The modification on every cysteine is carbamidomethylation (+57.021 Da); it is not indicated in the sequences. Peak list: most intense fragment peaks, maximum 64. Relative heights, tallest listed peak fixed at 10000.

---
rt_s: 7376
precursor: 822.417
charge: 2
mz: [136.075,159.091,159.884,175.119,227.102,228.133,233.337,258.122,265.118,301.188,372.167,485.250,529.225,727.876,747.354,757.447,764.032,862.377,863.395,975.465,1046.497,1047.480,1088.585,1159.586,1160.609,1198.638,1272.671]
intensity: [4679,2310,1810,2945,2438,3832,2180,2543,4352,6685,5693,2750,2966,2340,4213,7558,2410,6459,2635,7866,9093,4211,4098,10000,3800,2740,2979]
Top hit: AWNILALDGSNWQR
ID confidence: very high, 99%
Also possible: none found
PTMs: none; Molecular formula: C74H110N22O21; Intensity explained: 53%; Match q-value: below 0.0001; Protein match: F-box/LRR-repeat protein 2 (FBXL2, Q9UKC9); Measured neutral mass: 1642.819 Da; Residues the ladder does not order: A1-W2, G9-Q13
Assigned peaks: 175.119 [y1]; 747.354 [y6]; 862.377 [y7]; 975.465 [y8]; 1046.497 [y9]; 1159.586 [y10]; 1272.671 [y11]; 258.122 [b2]; 372.167 [b3]; 485.250 [b4]; 228.133 [NI internal]; 159.091 [immonium W]

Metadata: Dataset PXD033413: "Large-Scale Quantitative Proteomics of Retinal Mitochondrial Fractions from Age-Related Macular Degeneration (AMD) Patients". The sample was obtained from Homo sapiens. Conditions of this sample: material: retinal pigment epithelium, organelle-enriched fraction; clinical group: no AMD (Minnesota Grading System stage 1). Enzyme: trypsin. Spectrometer: Orbitrap Fusion Lumos.